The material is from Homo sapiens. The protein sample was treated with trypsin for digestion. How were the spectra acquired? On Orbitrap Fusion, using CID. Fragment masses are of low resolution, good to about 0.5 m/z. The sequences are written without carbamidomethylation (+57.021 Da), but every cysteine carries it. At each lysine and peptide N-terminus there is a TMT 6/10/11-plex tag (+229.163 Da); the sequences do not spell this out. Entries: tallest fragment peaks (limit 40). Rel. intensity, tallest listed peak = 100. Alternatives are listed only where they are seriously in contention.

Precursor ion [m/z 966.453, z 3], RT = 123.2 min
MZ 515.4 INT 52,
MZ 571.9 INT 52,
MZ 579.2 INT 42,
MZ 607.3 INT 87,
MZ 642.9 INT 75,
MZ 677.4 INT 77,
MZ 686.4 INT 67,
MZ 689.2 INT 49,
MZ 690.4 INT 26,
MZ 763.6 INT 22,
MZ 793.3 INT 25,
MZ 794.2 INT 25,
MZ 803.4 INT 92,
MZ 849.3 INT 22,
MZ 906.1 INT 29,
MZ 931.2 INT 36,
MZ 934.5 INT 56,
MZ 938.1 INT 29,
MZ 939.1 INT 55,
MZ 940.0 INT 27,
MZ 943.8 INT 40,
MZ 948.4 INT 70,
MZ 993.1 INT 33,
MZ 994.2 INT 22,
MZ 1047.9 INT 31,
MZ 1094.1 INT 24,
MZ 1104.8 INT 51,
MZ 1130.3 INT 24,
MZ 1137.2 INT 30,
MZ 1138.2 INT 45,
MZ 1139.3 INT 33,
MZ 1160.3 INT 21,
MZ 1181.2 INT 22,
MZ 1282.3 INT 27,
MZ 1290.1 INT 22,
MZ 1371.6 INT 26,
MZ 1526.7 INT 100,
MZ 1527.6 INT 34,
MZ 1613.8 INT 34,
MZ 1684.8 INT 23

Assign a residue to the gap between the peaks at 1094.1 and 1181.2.
Observed 87.1, residue mass 87.0, matched to serine (S).

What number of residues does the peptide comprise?
25 residues in total.

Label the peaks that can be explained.
  515.4 b7^2
  571.9 b8^2
  579.2 b3
  607.3 b9^2
  642.9 b10^2
  686.4 b11^2
  689.2 y6
  690.4 y6 isotope
  763.6 y14^2
  803.4 b5
  849.3 y7
  906.1 y8
  993.1 y9
  994.2 y9 isotope
  1047.9 y20^2
  1094.1 y10
  1104.8 b19^2
  1160.3 y22^2
  1181.2 y11
  1282.3 y12
  1290.1 b22^2
  1371.6 b11
  1526.7 y14
  1527.6 y14 isotope
  1613.8 y15
  1684.8 y16

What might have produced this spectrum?
#1 FSDSHPELAASPFTSTSGCPSWSGR, 0.99